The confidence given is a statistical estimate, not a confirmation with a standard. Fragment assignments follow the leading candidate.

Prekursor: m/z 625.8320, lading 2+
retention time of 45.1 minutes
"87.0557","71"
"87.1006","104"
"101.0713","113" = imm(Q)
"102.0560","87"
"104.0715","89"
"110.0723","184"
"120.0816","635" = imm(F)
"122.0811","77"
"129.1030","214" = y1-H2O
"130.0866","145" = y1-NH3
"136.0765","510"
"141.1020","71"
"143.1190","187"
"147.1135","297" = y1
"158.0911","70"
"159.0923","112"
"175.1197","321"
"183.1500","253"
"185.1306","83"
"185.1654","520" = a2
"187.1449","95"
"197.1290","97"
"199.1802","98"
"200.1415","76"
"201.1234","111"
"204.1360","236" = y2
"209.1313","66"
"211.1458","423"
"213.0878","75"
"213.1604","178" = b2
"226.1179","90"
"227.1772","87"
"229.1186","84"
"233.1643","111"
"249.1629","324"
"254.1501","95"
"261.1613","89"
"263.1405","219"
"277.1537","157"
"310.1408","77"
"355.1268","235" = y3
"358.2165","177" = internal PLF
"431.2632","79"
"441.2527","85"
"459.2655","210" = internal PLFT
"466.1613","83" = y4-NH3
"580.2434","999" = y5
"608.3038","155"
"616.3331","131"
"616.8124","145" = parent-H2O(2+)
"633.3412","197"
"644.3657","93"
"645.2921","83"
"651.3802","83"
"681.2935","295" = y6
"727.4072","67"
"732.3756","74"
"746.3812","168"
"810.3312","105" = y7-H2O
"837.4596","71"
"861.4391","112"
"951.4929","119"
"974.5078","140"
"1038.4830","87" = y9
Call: VIPLFTPQC[Trioxidation]GK
Confidence: fairly high
Runners-up: none found
PTMs: trioxidation on C9; Formula: C56H91N13O17S; Calculated mass: 1249.6377 Da; Error: +9.4 ppm; Intensity explained: 43%; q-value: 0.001; Order not shown by the fragments: V1-I2, P3-F5, P7-Q8

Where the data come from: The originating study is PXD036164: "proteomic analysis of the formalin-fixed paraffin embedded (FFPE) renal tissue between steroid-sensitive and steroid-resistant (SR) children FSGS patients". Organism of origin: Homo sapiens. Sample conditions: material: kidney biopsy, formalin-fixed paraffin-embedded; clinical group: focal segmental glomerulosclerosis (children). The digest was prepared with trypsin. Note that the data were acquired on Q Exactive HF with HCD fragmentation.